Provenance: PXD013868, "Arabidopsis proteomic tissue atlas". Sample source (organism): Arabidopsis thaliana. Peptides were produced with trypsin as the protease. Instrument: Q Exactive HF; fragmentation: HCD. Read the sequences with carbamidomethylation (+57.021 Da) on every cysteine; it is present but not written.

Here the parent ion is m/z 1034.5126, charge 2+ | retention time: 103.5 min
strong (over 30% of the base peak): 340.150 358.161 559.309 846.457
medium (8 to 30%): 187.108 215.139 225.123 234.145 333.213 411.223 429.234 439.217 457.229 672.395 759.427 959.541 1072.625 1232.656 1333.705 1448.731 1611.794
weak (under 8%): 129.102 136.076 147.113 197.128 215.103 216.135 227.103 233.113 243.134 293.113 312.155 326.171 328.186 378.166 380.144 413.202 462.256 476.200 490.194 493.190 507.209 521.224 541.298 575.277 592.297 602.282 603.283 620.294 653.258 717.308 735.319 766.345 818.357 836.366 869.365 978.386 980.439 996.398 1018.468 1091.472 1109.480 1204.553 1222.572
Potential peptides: {"ELDVYDTCLLSSLPEVSK": 0.99}
Modified residues: only the fixed ones
Mass error: +1.2 ppm
Explained intensity: 90%
Cleavages seen: 16 of 17
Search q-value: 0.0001
Residues whose order the peaks leave open: E1-L2
Matched peaks:
129.102: y1-H2O
136.076: immonium Y
147.113: y1
187.108: int VS
215.103: int DV
215.139: a2
216.135: y2-H2O
225.123: b2-H2O
227.103: int PE
234.145: y2
243.134: b2
326.171: int PEV
328.186: int LDV
333.213: y3
340.150: b3-H2O
358.161: b3
378.166: int DVY
380.144: int YDT
413.202: int PEVS
429.234: a4
439.217: b4-H2O
457.229: b4
462.256: y4
490.194: int DTCL
493.190: int DVYD
541.298: y5-H2O
559.309: y5
592.297: a5
602.282: b5-H2O
620.294: b5
672.395: y6
717.308: b6-H2O
735.319: b6
759.427: y7
818.357: b7-H2O
836.366: b7
846.457: y8
959.541: y9
978.386: b8-H2O
996.398: b8
1072.625: y10
1091.472: b9-H2O
1109.480: b9
1204.553: b10-H2O
1222.572: b10
1232.656: y11
1333.705: y12
1448.731: y13
1611.794: y14